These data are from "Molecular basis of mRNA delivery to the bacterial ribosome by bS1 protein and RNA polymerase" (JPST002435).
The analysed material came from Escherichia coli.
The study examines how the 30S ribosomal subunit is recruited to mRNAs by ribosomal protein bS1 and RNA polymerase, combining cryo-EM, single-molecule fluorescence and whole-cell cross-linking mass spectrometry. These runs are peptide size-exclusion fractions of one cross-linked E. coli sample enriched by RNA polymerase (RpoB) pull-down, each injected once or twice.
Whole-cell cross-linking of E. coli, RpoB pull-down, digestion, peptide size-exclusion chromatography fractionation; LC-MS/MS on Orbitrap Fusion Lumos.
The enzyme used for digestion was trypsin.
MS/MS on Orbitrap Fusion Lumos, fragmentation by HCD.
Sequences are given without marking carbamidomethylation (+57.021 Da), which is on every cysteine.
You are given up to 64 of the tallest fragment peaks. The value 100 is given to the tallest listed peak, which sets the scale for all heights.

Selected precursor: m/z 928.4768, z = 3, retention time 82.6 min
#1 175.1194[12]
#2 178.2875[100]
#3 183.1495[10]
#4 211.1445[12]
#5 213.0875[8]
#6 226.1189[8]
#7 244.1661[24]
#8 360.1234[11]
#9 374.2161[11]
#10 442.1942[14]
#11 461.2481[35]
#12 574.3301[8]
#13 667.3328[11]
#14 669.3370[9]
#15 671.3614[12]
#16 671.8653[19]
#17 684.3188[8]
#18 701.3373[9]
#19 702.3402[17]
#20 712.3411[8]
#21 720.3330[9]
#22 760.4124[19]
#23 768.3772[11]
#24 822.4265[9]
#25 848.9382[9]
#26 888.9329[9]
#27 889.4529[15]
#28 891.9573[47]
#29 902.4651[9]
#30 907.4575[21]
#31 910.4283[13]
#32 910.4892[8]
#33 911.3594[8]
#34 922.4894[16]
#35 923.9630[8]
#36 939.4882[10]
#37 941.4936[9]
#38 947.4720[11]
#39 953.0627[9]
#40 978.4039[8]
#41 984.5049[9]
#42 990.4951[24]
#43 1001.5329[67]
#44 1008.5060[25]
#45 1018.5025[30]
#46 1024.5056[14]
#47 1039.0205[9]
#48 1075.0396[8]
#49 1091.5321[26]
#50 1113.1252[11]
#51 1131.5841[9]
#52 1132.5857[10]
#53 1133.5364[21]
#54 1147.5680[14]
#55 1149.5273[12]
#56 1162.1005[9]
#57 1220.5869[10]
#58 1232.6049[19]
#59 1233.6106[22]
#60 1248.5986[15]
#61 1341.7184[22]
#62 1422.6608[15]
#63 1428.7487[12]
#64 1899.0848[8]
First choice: YPDVSLNIVPQESPLLEEWLSAQR
ID confidence: 90%
Formula: C126H195N31O40 | Calculated mass: 2782.4178 Da | Error: -3.3 ppm | Explained intensity: 36% | Bond coverage: 12 of 23 | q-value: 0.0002 | From protein: Transcriptional activator protein LysR (lysR, P03030) | Species: Escherichia coli | Measured neutral mass: 2782.409 Da | Stretches of unproven order: Y1-I8, P10-E12, P14-L15, A22-Q23
Labelled peaks: [(175.12, "y(1)+"), (374.22, "y(3)+"), (442.19, "int. PQES"), (461.25, "y(4)+"), (574.33, "y(5)+"), (671.36, "y(11)++"), (671.87, "y(11)++ iso1"), (760.41, "y(6)+"), (889.45, "y(7)+"), (891.96, "y(15)++"), (902.47, "b(8)+"), (941.49, "y(16)++"), (984.50, "b(9)-NH3+"), (1001.53, "b(9)+"), (1018.50, "y(8)+"), (1131.58, "y(9)+"), (1132.59, "y(9)+ iso1"), (1341.72, "y(11)+"), (1428.75, "y(12)+")]
Probably co-isolated: YPLADYALTPDM(ox)AIVDANLVMDMPK/3 at m/z 928.45, with y(2)+ 244.17, b(8)+ 907.46, y(8)+ 947.47, b(9)+ 1008.51, y(10)+ 1133.54, b(11)+ 1220.59, y(11)+ 1232.60